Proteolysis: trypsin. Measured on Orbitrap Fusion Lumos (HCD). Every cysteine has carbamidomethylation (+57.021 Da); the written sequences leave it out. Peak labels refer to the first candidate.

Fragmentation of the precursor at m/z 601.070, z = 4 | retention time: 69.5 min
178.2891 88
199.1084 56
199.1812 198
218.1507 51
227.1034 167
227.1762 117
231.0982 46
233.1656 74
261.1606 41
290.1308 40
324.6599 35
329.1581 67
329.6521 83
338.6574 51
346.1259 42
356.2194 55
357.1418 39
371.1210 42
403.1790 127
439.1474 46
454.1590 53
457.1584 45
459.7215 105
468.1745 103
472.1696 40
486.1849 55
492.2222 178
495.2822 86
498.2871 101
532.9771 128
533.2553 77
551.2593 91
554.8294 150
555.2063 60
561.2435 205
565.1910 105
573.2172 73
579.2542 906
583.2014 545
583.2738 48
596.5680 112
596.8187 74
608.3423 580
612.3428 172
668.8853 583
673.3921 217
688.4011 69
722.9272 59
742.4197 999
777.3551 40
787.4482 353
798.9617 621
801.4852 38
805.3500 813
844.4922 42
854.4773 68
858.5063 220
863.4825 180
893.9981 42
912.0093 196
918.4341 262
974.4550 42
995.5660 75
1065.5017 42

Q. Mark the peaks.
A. y2 +AK (218.1507), y6 (688.4011), y7 +L (801.4852), y8 +G (858.5063), y9 +H (995.5660), y9^2+ (498.2871), y10^2+ +L (554.8294), y11^2+ +D (612.3428), y12^2+ +L (668.8853), y13^2+ +F (742.4197), y13^3+ (495.2822), y14^2+ +L (798.9617), y14^3+ (532.9771), y15^2+ +E (863.4825), y16^2+ +P (912.0093), y16^3+ (608.3423), b3 +RGD (329.1581), b4 +Y (492.2222), b5 +S (579.2542), b5^2+ (290.1308), b6^2+ +P (338.6574), b7 +E (805.3500), b7^2+ (403.1790), b8 +L (918.4341), b8^2+ (459.7215), b9 +F (1065.5017), b9^2+ (533.2553), y15-H2O^2+ (854.4773), b5-H2O (561.2435), b6-H2O^2+ (329.6521), a5 (551.2593), a7 (777.3551), prec-H2O^4+ (596.5680), prec-NH3^4+ (596.8187), int. PE-CO (199.1084), int. PE (227.1034), int. LF-CO (233.1656), int. LF (261.1606)

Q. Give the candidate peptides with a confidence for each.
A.
#1 RGDYSPELFLDLHGLTQLQAK (99%)

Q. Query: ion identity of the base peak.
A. The peak at m/z 742.4197 is the ion y13^2+, which here means the last 13 residues (FLDLHGLTQLQAK), charge 2+.

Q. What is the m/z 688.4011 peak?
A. m/z 688.4011 is identified as y6, representing the last 6 residues (TQLQAK), charge 1+.

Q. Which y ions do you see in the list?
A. y2, y6, y7, y8, y9, y10, y11, y12, y13, y14, y15 and y16.

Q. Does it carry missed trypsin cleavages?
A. 1 (after R1).